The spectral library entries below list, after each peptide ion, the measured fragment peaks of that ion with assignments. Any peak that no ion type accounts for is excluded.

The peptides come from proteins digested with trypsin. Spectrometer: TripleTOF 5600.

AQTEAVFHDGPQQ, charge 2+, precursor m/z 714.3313
- 110.074 | 66 "imm(H)"
- 120.083 | 21 "imm(F)"
- 183.074 | 17 "b2-17"
- 200.102 | 38 "b2"
- 301.145 | 13 "b3"
- 372.186 | 24 "y3"
- 400.163 | 16 "int(FHD)"
- 413.174 | 19 "b4-17"
- 483.221 | 16 "b5-18"
- 681.297 | 42 "y6"
- 828.365 | 70 "y7"
- 927.432 | 31 "y8"
- 981.454 | 11 "b9-18"
- 982.433 | 12 "b9-17"
- 998.470 | 59 "y9"
- 1056.474 | 16 "b10"
- 1110.502 | 9 "y10-17"
- 1127.508 | 30 "y10"
- 1210.563 | 7 "y11-18"
- 1211.538 | 16 "y11-17"
- 1228.552 | 100 "y11"
- 1263.571 | 5 "b12-18"
- 1281.587 | 29 "b12"
Probability correct: 99%